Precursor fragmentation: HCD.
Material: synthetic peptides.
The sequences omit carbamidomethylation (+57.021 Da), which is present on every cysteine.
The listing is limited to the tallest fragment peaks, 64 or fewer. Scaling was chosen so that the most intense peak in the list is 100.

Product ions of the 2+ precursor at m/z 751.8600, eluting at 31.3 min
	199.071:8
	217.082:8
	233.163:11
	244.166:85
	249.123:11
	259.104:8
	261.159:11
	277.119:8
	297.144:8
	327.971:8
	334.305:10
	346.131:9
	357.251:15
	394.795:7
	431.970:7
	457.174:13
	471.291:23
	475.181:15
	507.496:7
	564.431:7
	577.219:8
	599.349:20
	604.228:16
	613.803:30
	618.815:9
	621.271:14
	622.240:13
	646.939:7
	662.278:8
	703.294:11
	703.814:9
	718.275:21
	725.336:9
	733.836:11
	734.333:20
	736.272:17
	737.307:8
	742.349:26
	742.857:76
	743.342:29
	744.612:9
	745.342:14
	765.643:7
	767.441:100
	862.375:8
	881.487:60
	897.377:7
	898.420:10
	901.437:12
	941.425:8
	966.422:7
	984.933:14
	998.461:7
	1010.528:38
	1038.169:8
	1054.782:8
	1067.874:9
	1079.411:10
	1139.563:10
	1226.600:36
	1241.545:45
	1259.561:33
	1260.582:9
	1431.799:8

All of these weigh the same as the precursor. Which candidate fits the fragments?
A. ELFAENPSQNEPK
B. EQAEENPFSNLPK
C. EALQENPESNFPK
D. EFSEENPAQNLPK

D.

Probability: 99%
Annotation: [(199.071, "int(SE-H2O)"), (217.082, "int(SE)"), (244.166, "y2"), (249.123, "a2"), (259.104, "b2-H2O"), (277.119, "b2"), (357.251, "y3"), (471.291, "y4"), (475.181, "b4-H2O"), (599.349, "y5"), (604.228, "b5-H2O"), (613.803, "y11++"), (622.240, "b5"), (718.275, "b6-H2O"), (736.272, "b6"), (742.857, "p-H2O++"), (743.342, "p-NH3++"), (767.441, "y7"), (881.487, "y8"), (1010.528, "y9"), (1139.563, "y10"), (1226.600, "y11"), (1241.545, "b11-H2O"), (1259.561, "b11")]